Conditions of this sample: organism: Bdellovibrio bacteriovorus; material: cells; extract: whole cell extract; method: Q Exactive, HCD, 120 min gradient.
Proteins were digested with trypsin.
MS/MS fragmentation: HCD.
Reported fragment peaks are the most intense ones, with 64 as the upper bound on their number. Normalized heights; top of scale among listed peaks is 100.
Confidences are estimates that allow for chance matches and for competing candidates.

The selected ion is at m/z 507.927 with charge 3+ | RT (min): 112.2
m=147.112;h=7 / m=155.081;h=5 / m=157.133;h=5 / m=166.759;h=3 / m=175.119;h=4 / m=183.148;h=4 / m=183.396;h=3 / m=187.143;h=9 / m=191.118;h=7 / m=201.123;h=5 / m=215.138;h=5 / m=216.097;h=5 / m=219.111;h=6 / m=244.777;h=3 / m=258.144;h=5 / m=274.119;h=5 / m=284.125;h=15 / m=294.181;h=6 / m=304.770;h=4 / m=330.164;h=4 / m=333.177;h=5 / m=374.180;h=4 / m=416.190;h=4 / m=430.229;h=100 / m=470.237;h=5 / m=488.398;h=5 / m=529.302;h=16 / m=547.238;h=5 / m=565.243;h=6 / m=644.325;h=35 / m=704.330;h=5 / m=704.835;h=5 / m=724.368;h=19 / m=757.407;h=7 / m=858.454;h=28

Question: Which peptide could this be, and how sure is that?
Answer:
  FAMNTVTLDVPGEK: 99%

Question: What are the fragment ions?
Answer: y1 +K = 147.11; y3 +GE = 333.18; y4 +P = 430.23; y5 +V = 529.30; y6 +D = 644.33; y7 +L = 757.41; y8 +T = 858.45; b2 +FA = 219.11; b5 +MNT = 565.24; y2-H2O = 258.14; b5-H2O = 547.24; a2 = 191.12; int(PG) = 155.08; int(TL-CO) = 187.14; int(TV) = 201.12; int(TL) = 215.14; int(NT) = 216.10; int(PGE) = 284.13; int(TLD) = 330.16

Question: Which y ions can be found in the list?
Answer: y1, y3, y4, y5, y6, y7 and y8.

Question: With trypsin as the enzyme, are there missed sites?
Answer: The peptide contains none.

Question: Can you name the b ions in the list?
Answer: b2 and b5.